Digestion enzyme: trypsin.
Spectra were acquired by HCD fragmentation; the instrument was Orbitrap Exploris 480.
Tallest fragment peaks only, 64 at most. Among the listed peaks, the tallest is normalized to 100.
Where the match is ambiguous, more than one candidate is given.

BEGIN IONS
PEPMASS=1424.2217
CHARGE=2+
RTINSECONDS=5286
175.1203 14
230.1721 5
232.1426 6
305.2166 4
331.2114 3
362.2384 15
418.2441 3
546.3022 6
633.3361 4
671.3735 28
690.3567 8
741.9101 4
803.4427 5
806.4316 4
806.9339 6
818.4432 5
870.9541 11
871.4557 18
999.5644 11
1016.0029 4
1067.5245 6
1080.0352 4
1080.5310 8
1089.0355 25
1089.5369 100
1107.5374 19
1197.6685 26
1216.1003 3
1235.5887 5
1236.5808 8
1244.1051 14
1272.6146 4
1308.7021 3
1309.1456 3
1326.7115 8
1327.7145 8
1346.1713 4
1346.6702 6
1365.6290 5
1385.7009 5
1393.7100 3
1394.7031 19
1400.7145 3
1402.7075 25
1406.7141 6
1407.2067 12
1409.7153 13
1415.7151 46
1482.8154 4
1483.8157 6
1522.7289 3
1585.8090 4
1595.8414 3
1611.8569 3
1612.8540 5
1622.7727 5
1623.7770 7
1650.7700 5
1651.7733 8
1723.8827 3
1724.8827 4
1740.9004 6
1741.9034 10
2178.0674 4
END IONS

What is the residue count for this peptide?
Residue count: 25.

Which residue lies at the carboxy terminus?
R, arginine.

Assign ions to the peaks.
175.1203,y1
232.1426,y2
305.2166,intact tag
331.2114,y3
362.2384,b1
418.2441,y4
546.3022,y6
633.3361,y7
671.3735,b4
690.3567,y8
741.9101,y15(2+)
803.4427,y9
806.4316,y16(2+)
806.9339,y16(2+) 13C
818.4432,b5
870.9541,y17(2+)
871.4557,y17(2+) 13C
999.5644,y11
1080.0352,y21-H2O(2+)
1080.5310,y21-NH3(2+)
1089.0355,y21(2+)
1107.5374,b8
1197.6685,y13
1236.5808,b9
1308.7021,y14-H2O
1326.7115,y14
1327.7145,y14 13C
1365.6290,b10
1415.7151,parent-NH3(2+)
1482.8154,y15
1483.8157,y15 13C
1611.8569,y16
1612.8540,y16 13C
1622.7727,a12
1623.7770,a12 13C
1650.7700,b12
1651.7733,b12 13C
1723.8827,y17-NH3
1724.8827,y17-NH3 13C
1740.9004,y17
1741.9034,y17 13C

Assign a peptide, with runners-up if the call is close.
* [+304.2071]-GPPDFSSDEEREPTPVLGSGASVGR (confidence 99%)

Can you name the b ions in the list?
b1, b4, b5, b8, b9, b10 and b12.

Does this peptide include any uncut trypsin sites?
Yes, 1: after R11.

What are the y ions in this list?
y1, y2, y3, y4, y6, y7, y8, y9, y11, y13, y14, y15, y16, y17 and y21.